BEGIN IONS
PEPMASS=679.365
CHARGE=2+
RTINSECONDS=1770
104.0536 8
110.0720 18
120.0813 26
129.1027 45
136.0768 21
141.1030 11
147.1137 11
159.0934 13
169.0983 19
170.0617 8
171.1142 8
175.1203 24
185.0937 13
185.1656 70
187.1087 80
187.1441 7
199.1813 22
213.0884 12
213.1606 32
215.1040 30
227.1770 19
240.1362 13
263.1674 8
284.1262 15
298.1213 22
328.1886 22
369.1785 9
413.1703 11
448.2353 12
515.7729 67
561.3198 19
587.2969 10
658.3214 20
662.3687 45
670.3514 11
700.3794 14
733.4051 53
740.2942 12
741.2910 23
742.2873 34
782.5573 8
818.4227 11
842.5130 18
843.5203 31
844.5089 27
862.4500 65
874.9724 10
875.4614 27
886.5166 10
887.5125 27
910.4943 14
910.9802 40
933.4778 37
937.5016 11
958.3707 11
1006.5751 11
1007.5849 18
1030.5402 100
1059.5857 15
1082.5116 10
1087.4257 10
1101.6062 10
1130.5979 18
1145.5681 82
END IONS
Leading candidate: LVDPAEATIMAAR - 99%
Monoisotopic mass: 1356.7071 Da; Explained intensity: 53%; Bond coverage: 8 of 12; From protein: Glutamate racemase (murI, A0A1M6J020); Neutral mass: 1356.715 Da
Peak identities:
| m/z | ion |
|---|---|
| 104.0536 | imm M |
| 141.1030 | internal PA-CO |
| 169.0983 | internal PA |
| 175.1203 | y1 |
| 185.0937 | internal DP-CO |
| 185.1656 | a2 |
| 187.1087 | internal VD-CO |
| 213.0884 | internal DP |
| 213.1606 | b2 |
| 215.1040 | internal VD |
| 284.1262 | internal DPA |
| 328.1886 | b3 |
| 369.1785 | internal PAEA |
| 413.1703 | internal DPAE |
| 448.2353 | y4 |
| 515.7729 | y10++ |
| 561.3198 | y5 |
| 662.3687 | y6 |
| 733.4051 | y7 |
| 862.4500 | y8 |
| 910.4943 | b9 |
| 1030.5402 | y10 |
| 1145.5681 | y11 |

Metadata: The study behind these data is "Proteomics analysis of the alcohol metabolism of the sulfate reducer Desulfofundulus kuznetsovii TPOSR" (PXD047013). Sample from Desulfofundulus sp. TPOSR. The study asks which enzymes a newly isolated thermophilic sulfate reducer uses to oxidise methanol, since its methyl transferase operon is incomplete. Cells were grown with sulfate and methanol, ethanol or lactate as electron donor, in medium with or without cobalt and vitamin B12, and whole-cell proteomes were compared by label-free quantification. Sample conditions: strain: TPOSR (DSM 110707); genome: GCF_011393055.1; material: cells; treatment: lactate (20 mM) as electron donor; time: mid-exponential phase. Proteolytic enzyme: trypsin. Instrument: Orbitrap Exploris 480 (fragmentation by HCD).